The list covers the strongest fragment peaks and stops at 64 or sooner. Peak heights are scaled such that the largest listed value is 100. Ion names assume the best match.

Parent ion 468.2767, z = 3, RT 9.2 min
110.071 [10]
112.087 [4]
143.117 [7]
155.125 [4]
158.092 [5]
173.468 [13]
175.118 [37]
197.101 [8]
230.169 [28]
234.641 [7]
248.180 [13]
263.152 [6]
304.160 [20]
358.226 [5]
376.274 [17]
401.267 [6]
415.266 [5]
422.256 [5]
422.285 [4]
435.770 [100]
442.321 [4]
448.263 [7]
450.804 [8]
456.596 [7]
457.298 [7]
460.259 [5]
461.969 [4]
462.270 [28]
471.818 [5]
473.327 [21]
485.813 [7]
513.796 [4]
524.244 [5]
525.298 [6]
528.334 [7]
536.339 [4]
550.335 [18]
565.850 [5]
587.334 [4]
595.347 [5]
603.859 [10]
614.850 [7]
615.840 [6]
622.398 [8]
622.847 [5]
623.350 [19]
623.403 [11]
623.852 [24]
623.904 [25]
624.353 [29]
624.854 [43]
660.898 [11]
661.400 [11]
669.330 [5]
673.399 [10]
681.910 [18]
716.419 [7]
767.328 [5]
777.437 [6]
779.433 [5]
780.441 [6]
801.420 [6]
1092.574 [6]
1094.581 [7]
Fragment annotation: 175.118 y1, 230.169 whole tag, 462.270 precursor-H2O+++, 304.160 y2, 550.335 b5++, 110.071 immonium H, 614.850 b6++, 669.330 y5, 158.092 y1-NH3, 112.087 immonium R-NH3, 513.796 y6++
Peptide: (tmt)-FK(tmt)EHVER
Confidence: very low
Could also be: (tmt)-FK(tmt)HVEER (very low)
The fragments do not clearly separate these candidates.

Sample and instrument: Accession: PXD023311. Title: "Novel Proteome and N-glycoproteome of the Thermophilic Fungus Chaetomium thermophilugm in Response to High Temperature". Sample origin: Thermochaetoides thermophila. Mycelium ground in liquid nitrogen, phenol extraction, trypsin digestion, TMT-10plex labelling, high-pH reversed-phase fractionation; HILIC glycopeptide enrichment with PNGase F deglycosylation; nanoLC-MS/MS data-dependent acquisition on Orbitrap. The peptides come from proteins digested with trypsin. Instrument: Q Exactive Plus; fragmentation: HCD.